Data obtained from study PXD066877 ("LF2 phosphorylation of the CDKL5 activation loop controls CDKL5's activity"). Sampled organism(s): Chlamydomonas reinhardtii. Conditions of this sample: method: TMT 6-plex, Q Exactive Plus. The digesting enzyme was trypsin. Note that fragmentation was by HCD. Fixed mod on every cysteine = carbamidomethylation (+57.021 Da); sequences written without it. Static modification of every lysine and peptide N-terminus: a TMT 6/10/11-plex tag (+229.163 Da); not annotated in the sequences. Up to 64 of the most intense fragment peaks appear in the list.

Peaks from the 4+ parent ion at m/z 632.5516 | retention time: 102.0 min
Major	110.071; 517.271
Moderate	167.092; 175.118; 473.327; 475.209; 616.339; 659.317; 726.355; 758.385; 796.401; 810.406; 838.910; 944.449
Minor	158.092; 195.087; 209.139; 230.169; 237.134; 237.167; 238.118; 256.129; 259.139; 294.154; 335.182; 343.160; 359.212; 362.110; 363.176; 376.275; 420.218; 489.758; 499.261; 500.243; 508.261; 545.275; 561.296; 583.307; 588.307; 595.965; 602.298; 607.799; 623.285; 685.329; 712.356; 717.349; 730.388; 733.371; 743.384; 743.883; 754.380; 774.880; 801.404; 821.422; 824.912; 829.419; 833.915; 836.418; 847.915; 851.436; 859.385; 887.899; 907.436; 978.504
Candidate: EGEGGVADGGRPGT[Phospho]PAGHVPSASR
Probability correct: 0.99
Mods: phosphorylation on T14 | Chemical formula: C98[13C]4H165N33[15N]O39P | Monoisotopic mass: 2526.1815 Da | Mass error: -1.7 ppm | Share of listed intensity explained: 76% | Observed mass: 2526.177 Da | Order not shown by the fragments: G2-E3, G9-R11, P12-T14, P15-A16, S21-S23
Fragment ions: 175.118 y1, 420.218 y4, 517.271 y5, 259.139 y5(2+), 616.339 y6, 978.504 y10, 489.758 y10(2+), 359.212 b1, 545.275 b3, 602.298 b4, 659.317 b5, 758.385 b6, 829.419 b7, 944.449 b8, 607.799 b11(2+), 859.385 b16(2+), 887.899 b17(2+), 158.092 y1-NH3, 499.261 y5-H2O, 500.243 y5-NH3, 743.384 y16-H3PO4(2+), 836.418 y18-H3PO4(2+), 726.355 b14-H3PO4(2+), 774.880 b15-H3PO4(2+), 838.910 b17-H3PO4(2+), 907.436 b18-H3PO4(2+), 730.388 a6, 167.092 internal GH-CO, 195.087 internal GH, 209.139 internal HV-CO, 237.134 internal HV, 238.118 internal PSA-H2O, 256.129 internal PSA, 294.154 internal GHV, 343.160 internal EGGV, 363.176 internal PAGH, 110.071 immonium H, 230.169 tag ion, 743.883 y16-H3PO4(2+)+i